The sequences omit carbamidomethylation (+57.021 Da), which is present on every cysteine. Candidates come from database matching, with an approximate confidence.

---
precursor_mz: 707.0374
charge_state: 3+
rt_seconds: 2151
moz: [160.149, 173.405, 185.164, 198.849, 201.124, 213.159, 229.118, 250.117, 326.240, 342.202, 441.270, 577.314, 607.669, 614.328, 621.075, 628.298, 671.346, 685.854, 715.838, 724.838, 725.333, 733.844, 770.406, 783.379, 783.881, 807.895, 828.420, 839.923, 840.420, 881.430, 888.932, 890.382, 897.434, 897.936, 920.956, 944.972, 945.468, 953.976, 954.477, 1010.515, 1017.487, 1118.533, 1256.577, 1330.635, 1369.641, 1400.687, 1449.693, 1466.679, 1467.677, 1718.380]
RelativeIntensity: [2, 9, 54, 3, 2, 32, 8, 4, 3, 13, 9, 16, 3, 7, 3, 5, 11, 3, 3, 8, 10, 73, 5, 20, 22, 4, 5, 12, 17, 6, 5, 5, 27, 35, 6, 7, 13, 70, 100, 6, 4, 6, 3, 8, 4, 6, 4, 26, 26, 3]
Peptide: VILDLVPNHTSSEHPWFK - 99%
Mods: none | Monoisotopic mass: 2118.0898 Da | Bond coverage: 11 of 17 | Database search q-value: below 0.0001 | Organism: Ferrimicrobium acidiphilum | Order not shown by the fragments: S11-H14, P15-K18
Annotated peaks:
mz,ion
185.164,a2
201.124,LD-CO internal
213.159,b2
229.118,LD internal
326.240,b3
342.202,ILD internal
441.270,b4
577.314,y4
628.298,y10^2+
724.838,y12-H2O^2+
725.333,y12-NH3^2+
733.844,y12^2+
783.379,y13^2+
783.881,y13^2+ 13C
839.923,y14^2+
840.420,y14^2+ 13C
888.932,y15-NH3^2+
897.434,y15^2+
897.936,y15^2+ 13C
944.972,y16-H2O^2+
945.468,y16-NH3^2+
953.976,y16^2+
954.477,y16^2+ 13C
1010.515,y17^2+
1017.487,y8
1118.533,y9
1369.641,y11
1466.679,y12
1467.677,y12 13C

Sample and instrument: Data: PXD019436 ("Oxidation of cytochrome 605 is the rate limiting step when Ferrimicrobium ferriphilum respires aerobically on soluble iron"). The sample was sourced from Ferrimicrobium acidiphilum DSM 19497. Conditions of this sample: strain: DSM 19497; material: cells. The digest was prepared with trypsin. MS/MS on Orbitrap Fusion, fragmentation by HCD.